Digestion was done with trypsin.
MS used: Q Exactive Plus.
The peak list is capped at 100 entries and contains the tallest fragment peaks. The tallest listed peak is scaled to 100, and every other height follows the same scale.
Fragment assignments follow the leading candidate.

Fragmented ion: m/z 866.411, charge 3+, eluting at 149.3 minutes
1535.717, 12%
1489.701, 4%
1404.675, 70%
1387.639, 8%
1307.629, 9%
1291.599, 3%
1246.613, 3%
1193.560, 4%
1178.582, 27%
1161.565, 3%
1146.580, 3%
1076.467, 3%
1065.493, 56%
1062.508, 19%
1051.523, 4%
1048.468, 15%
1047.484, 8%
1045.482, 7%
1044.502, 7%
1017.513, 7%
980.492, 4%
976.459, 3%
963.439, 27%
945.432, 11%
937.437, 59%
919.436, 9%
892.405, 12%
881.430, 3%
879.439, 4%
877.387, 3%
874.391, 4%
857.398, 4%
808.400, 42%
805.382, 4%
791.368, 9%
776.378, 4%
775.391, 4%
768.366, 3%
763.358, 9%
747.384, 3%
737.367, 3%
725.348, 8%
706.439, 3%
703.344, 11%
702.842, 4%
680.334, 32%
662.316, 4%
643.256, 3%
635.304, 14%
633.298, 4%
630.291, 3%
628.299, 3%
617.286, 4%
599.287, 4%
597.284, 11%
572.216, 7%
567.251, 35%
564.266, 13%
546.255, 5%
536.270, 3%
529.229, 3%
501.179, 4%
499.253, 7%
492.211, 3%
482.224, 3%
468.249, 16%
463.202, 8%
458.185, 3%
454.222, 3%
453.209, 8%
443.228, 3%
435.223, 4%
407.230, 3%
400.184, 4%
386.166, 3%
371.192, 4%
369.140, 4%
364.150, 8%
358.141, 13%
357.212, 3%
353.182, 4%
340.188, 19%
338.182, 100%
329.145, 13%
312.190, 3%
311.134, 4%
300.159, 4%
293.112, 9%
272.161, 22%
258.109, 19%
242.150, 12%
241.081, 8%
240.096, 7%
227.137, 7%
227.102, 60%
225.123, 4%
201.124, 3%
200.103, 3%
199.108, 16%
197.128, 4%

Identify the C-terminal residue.
Arginine, written R.

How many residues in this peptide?
A total of 22 residues.

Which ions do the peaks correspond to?
338.182 -> y2 +YR, 453.209 -> y3 +D, 567.251 -> y4 +N, 680.334 -> y5 +I, 808.400 -> y6 +Q, 937.437 -> y7 +E, 1065.493 -> y8 +Q, 1178.582 -> y9 +I, 1307.629 -> y10 +E, 1404.675 -> y11 +P, 702.842 -> y11(2+), 1535.717 -> y12 +M, 768.366 -> y12(2+), 272.161 -> b3 +SAL, 435.223 -> b4 +Y, 564.266 -> b5 +E, 635.304 -> b6 +A, 763.358 -> b7 +Q, 892.405 -> b8 +E, 963.439 -> b9 +A, 1062.508 -> b10 +V, 1193.560 -> b11 +M, 791.368 -> y6-NH3, 919.436 -> y7-H2O, 1047.484 -> y8-H2O, 1048.468 -> y8-NH3, 1161.565 -> y9-NH3, 1387.639 -> y11-NH3, 546.255 -> b5-H2O, 617.286 -> b6-H2O, 874.391 -> b8-H2O, 945.432 -> b9-H2O, 1044.502 -> b10-H2O, 1045.482 -> b10-NH3, 407.230 -> a4, 536.270 -> a5, 199.108 -> int PE-CO, 200.103 -> int AQ, 227.102 -> int PE, 240.096 -> int QE-H2O, 242.150 -> int IQ, 258.109 -> int QE, 293.112 -> int YE, 311.134 -> int EAQ-H2O, 329.145 -> int EAQ, 340.188 -> int PEI, 353.182 -> int EIQ-H2O, 358.141 -> int MPE, 364.150 -> int YEA, 371.192 -> int EIQ, 386.166 -> int QEQ, 400.184 -> int AQEA, 458.185 -> int EAQE, 492.211 -> int YEAQ, 499.253 -> int IQEQ, 597.284 -> int PEIQE, 725.348 -> int PEIQEQ

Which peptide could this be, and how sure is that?
SALYEAQEAVMPEIQEQINDYR (confidence 99%)

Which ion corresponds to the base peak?
At m/z 338.182: y2, corresponding to the last 2 residues (YR), charge 1+.

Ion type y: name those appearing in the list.
y2, y3, y4, y5, y6, y7, y8, y9, y10, y11 and y12.

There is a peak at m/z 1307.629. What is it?
The ion observed at m/z 1307.629 is y10. It represents the last 10 residues (EIQEQINDYR), charge 1+.

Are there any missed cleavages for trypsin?
Missed sites: 0.